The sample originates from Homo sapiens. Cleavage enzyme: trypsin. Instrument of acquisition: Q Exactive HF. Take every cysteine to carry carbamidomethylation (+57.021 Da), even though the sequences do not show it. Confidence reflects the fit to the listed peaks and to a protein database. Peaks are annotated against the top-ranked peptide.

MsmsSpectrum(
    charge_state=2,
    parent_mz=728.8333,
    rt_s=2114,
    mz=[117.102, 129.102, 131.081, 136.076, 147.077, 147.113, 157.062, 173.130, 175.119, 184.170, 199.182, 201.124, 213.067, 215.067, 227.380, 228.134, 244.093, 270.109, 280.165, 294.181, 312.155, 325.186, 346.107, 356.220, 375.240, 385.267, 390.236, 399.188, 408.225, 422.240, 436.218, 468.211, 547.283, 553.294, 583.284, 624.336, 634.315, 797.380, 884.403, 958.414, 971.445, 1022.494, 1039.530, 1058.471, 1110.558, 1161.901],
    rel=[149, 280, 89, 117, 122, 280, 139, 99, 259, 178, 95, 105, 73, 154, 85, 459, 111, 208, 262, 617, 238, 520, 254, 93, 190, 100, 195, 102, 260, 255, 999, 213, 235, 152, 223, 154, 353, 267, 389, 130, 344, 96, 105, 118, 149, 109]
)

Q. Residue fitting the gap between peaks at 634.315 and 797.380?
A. The observed gap, 163.065, agrees with the residue mass of tyrosine (Y), 163.063.

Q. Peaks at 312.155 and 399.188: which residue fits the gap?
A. Here the gap is 87.033, a match for serine (S) with its residue mass of 87.032.

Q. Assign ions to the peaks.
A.
175.119,y1 +R
547.283,y5
634.315,y6 +S
797.380,y7 +Y
884.403,y8 +S
971.445,y9 +S
1058.471,y10 +S
312.155,b3 +[Gln->pyro-Glu]-QLS
399.188,b4 +S
468.211,b5-H2O
136.076,imm Y

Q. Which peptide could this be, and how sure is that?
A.
1. [Gln->pyro-Glu]-QLSSSSSYSGDISR (very high, 99%)